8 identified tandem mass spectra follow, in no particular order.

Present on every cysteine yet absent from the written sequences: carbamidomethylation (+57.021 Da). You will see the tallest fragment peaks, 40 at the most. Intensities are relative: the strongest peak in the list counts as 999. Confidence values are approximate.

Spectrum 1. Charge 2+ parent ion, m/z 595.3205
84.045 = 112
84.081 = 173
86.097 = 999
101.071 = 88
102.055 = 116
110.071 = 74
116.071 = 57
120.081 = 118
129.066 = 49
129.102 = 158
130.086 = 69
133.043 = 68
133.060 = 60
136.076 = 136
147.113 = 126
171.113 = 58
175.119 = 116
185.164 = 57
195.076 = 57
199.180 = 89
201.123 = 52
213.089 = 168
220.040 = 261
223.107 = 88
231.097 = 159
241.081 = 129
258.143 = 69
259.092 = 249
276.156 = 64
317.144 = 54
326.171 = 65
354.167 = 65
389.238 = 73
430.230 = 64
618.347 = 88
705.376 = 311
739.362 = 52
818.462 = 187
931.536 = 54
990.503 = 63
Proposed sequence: EEILSTQLEK [firm]
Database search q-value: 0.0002
From protein: CRAL/TRIO domain-containing protein, putative (PF3D7_0626400, C6KTA0)
Location: 256-265
Protein's organism: Plasmodium falciparum
Precursor neutral mass: 1188.626 Da
Ion assignments:
147.113 y1
276.156 y2
389.238 y3
618.347 y5
705.376 y6
818.462 y7
931.536 y8
259.092 b2
129.102 y1-H2O
130.086 y1-NH3
258.143 y2-H2O
241.081 b2-H2O
354.167 b3-H2O
102.055 a1
231.097 a2
201.123 int LS
317.144 int STQ
430.230 int LSTQ
84.045 immonium E-H2O
84.081 immonium K-NH3
86.097 immonium L/I
101.071 immonium Q

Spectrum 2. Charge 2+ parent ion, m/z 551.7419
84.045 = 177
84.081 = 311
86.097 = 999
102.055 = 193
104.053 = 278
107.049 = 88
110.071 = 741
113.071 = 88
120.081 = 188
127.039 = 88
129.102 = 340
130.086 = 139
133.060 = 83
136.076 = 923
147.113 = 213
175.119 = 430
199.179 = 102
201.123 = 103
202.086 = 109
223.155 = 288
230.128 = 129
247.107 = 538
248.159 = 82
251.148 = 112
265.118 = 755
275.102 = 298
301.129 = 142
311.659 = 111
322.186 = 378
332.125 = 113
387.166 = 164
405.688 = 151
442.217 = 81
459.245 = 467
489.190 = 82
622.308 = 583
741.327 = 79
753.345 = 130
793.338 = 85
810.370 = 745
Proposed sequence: EYGMYHFR [firm]
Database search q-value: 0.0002
From protein: HECT-type E3 ubiquitin transferase (PF3D7_0826100, Q8IB94)
Location: 4333-4340
Protein's organism: Plasmodium falciparum
Precursor neutral mass: 1101.469 Da
Ion assignments:
175.119 y1
322.186 y2
459.245 y3
622.308 y4
311.659 y4(2+)
753.345 y5
810.370 y6
405.688 y6(2+)
442.217 y3-NH3
793.338 y6-NH3
275.102 b2-H2O
332.125 b3-H2O
102.055 a1
265.118 a2
301.129 int YH
489.190 int GMYH
84.045 immonium E-H2O
104.053 immonium M
110.071 immonium H
120.081 immonium F
136.076 immonium Y

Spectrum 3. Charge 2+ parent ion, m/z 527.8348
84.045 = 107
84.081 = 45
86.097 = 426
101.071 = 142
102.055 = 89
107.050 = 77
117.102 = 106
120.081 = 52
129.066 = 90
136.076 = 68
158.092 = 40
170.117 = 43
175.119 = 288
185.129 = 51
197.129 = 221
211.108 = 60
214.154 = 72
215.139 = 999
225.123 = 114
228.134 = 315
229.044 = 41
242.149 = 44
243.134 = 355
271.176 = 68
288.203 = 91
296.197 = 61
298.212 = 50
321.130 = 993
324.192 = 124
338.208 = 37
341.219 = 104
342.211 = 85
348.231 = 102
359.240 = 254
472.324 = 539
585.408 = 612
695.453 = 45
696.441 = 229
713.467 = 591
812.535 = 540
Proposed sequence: EIVQILALR [firm]
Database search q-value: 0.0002
From protein: RuvB-like helicase (PF3D7_1106000, Q8IIU3)
Location: 389-397
Protein's organism: Plasmodium falciparum
Precursor neutral mass: 1053.655 Da
Ion assignments:
175.119 y1
288.203 y2
359.240 y3
472.324 y4
585.408 y5
713.467 y6
812.535 y7
243.134 b2
158.092 y1-NH3
271.176 y2-NH3
342.211 y3-NH3
225.123 b2-H2O
324.192 b3-H2O
102.055 a1
215.139 a2
185.129 int LA
214.154 int QI-CO
228.134 int VQ
242.149 int QI
298.212 int ILA
341.219 int IVQ
84.045 immonium E-H2O
86.097 immonium L/I
101.071 immonium Q

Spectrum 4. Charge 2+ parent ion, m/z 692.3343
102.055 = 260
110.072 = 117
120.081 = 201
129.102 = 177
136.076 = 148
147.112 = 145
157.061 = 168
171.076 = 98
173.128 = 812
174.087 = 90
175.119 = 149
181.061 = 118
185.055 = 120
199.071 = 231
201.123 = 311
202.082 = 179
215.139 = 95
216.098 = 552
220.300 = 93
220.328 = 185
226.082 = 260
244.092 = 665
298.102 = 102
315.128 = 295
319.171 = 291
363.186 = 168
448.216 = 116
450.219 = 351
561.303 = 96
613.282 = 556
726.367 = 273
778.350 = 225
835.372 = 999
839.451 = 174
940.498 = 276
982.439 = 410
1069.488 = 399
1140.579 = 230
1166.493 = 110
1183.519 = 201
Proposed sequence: NEAETLIYSSEK [firm]
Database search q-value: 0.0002
From protein: Heat shock protein 70 (PF3D7_1134000, Q8II24)
Location: 571-582
Protein's organism: Plasmodium falciparum
Precursor neutral mass: 1382.654 Da
Ion assignments:
147.112 y1
363.186 y3
450.219 y4
613.282 y5
726.367 y6
839.451 y7
940.498 y8
1140.579 y10
244.092 b2
315.128 b3
129.102 y1-H2O
226.082 b2-H2O
298.102 b3-NH3
216.098 a2
215.139 int TL
102.055 immonium E
136.076 immonium Y

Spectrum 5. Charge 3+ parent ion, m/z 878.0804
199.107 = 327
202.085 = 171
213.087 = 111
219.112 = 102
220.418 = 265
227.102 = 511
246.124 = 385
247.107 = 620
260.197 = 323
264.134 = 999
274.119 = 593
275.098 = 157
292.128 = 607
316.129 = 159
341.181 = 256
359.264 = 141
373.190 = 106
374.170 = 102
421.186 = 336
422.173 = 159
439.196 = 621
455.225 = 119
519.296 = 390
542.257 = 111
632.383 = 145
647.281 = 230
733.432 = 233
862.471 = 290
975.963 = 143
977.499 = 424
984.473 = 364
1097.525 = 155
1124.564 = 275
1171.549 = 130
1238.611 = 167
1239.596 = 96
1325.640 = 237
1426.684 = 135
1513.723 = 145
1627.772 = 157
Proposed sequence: QYFPEPDKNSTSNFDETLCVLK [firm]
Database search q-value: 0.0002
From protein: acetate--CoA ligase (PF3D7_0627800, C6KTB4)
Location: 501-522
Protein's organism: Plasmodium falciparum
Precursor neutral mass: 2631.219 Da
Ion assignments:
260.197 y2
359.264 y3
519.296 y4
632.383 y5
733.432 y6
862.471 y7
977.499 y8
1124.564 y9
1238.611 y10
1325.640 y11
1426.684 y12
1513.723 y13
1627.772 y14
984.473 y17(2+)
1097.525 y19(2+)
292.128 b2
439.196 b3
975.963 y17-NH3(2+)
274.119 b2-H2O
275.098 b2-NH3
421.186 b3-H2O
422.173 b3-NH3
647.281 b5-H2O
264.134 a2
199.107 int PE-CO
213.087 int PD
227.102 int PE
341.181 int PDK
373.190 int LCV
374.170 int FPE
455.225 int PDKN
542.257 int PDKNS

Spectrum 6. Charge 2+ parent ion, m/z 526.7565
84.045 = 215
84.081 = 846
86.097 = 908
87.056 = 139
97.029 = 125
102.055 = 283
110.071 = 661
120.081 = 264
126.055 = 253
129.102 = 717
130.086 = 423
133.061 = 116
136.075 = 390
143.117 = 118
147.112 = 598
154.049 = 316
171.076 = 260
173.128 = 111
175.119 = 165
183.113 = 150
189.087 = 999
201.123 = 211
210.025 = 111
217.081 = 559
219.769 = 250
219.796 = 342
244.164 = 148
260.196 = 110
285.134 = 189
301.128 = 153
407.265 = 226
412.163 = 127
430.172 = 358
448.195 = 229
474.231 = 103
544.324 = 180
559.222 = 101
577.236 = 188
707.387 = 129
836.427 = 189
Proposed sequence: SEEYHFIK [firm]
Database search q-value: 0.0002
From protein: ethanolamine kinase (PF3D7_1124600, Q8IIB7)
Location: 347-354
Protein's organism: Plasmodium falciparum
Precursor neutral mass: 1051.498 Da
Ion assignments:
147.112 y1
260.196 y2
407.265 y3
544.324 y4
707.387 y5
836.427 y6
217.081 b2
129.102 y1-H2O
130.086 y1-NH3
474.231 y7-H2O(2+)
189.087 a2
285.134 int HF
301.128 int YH
412.163 int EYH-H2O
430.172 int EYH
448.195 int YHF
577.236 int EYHF
84.045 immonium E-H2O
84.081 immonium K-NH3
86.097 immonium L/I
102.055 immonium E
110.071 immonium H
120.081 immonium F
136.075 immonium Y

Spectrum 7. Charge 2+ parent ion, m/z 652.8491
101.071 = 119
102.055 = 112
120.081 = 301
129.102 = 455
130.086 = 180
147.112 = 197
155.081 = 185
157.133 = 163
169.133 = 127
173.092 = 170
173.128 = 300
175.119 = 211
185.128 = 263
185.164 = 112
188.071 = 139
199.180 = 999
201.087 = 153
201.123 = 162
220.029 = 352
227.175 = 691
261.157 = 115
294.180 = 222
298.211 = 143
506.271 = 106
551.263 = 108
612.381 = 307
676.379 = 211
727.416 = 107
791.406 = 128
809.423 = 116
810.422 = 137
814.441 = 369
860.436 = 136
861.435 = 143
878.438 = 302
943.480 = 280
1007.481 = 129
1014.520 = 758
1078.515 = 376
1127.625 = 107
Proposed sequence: ILAESDGIM[Oxidation]IAR [firm]
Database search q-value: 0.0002
From protein: Pyruvate kinase (PF3D7_0626800, C6KTA4)
Location: 268-279
Protein's organism: Plasmodium falciparum
Precursor neutral mass: 1303.684 Da
Ion assignments:
175.119 y1
506.271 y4
676.379 y6
791.406 y7
878.438 y8
1007.481 y9
1078.515 y10
227.175 b2
298.211 b3
612.381 y6-CH4SO
814.441 y8-CH4SO
860.436 y8-H2O
943.480 y9-CH4SO
1014.520 y10-CH4SO
199.180 a2
102.055 immonium E
861.435 y8-H2O+i

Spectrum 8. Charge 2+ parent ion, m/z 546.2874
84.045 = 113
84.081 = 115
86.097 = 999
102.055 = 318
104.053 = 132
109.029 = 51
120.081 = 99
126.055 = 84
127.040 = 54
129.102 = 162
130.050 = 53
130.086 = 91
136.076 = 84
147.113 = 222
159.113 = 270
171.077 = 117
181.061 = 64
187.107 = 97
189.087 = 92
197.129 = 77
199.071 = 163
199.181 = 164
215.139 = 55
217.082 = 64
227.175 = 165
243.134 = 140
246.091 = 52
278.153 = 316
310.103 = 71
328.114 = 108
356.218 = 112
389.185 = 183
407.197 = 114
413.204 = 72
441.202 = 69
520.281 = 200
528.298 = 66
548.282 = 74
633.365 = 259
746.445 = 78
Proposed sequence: ESEILLEMK [firm]
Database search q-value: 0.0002
From protein: DNA damage-inducible protein 1, putative (PF3D7_1409300, Q8IM03)
Location: 142-150
Protein's organism: Plasmodium falciparum
Precursor neutral mass: 1090.560 Da
Ion assignments:
147.113 y1
278.153 y2
407.197 y3
520.281 y4
633.365 y5
746.445 y6
217.082 b2
129.102 y1-H2O
130.086 y1-NH3
389.185 y3-H2O
199.071 b2-H2O
328.114 b3-H2O
441.202 b4-H2O
102.055 a1
189.087 a2
199.181 int IL-CO
215.139 int EI-CO
227.175 int IL
243.134 int EI
356.218 int EIL
84.045 immonium E-H2O
84.081 immonium K-NH3
86.097 immonium L/I
104.053 immonium M

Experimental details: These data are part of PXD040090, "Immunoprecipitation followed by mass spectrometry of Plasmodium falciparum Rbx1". Sampled organism(s): Plasmodium falciparum 3D7. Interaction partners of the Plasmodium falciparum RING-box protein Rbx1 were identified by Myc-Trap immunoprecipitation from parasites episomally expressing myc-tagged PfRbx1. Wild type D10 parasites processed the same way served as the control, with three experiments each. Parasite lysates (NP-40) immunoprecipitated with Myc-Trap beads; eluates stacked on SDS-PAGE, in-gel trypsin digestion; LC-MS/MS on Q Exactive HF with HCD fragmentation. Sample details: treatment: Myc-Trap immunoprecipitation; extract: anti-Myc immunoprecipitate eluate. Digested with trypsin. The instrument in this experiment was Q Exactive HF; ions were fragmented by HCD.